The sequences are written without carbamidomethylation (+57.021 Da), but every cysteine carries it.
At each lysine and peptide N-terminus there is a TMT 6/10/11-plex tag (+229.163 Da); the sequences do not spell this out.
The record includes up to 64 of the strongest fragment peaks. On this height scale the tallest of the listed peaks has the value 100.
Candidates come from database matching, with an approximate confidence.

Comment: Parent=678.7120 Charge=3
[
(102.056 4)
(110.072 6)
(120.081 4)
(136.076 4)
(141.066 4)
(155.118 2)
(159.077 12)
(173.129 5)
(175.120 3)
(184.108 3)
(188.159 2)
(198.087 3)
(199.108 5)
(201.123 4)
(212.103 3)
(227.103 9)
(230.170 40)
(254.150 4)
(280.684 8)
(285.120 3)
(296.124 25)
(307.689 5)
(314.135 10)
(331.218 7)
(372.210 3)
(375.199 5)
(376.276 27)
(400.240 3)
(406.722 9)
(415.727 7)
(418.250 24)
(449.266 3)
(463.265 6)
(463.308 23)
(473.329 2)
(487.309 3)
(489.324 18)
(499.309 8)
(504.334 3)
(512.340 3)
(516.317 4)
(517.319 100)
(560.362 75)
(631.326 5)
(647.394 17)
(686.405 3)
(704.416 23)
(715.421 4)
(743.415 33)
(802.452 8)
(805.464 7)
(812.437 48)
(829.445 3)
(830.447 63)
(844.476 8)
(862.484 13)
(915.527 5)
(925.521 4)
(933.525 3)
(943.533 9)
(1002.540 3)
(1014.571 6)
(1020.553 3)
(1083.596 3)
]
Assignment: TSVPESIASAGTGSPSK (confidence 99%)
Calculated mass: 2033.1046 Da
Error: +4.7 ppm
Taxon: Mus musculus
Precursor neutral mass: 2033.114 Da
Residues whose order the peaks leave open: P4-E5
Annotation: 376.276 (y1); 463.308 (y2); 560.362 (y3); 280.684 (y3 2+); 647.394 (y4); 704.416 (y5); 805.464 (y6); 862.484 (y7); 933.525 (y8); 1020.553 (y9); 331.218 (b1); 418.250 (b2); 517.319 (b3); 743.415 (b5); 830.447 (b6); 943.533 (b7); 1014.571 (b8); 686.405 (y5-H2O); 844.476 (y7-H2O); 1002.540 (y9-H2O); 400.240 (b2-H2O); 499.309 (b3-H2O); 812.437 (b6-H2O); 925.521 (b7-H2O); 1083.596 (b9-H2O); 489.324 (a3); 715.421 (a5); 802.452 (a6); 141.066 (int. AS-H2O); 159.077 (int. AS); 173.129 (int. SI-CO); 199.108 (int. PE-CO); 201.123 (int. SI); 227.103 (int. PE); 296.124 (int. PES-H2O); 314.135 (int. PES); 102.056 (imm E); 230.170 (whole tag)

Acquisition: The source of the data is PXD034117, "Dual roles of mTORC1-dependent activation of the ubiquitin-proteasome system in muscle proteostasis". The origin of the sample is Mus musculus. Gastrocnemius or tibialis anterior lysed in SDC, trypsin digested, TMT 10-plex labeled, high-pH fractionated into 12 fractions; nanoLC (EASY-nLC 1000, C18, 90 min gradient) on Q Exactive HF, HCD. Conditions of this sample: material: skeletal muscle. Enzymatic digestion was performed using trypsin. Acquisition was done on Q Exactive HF.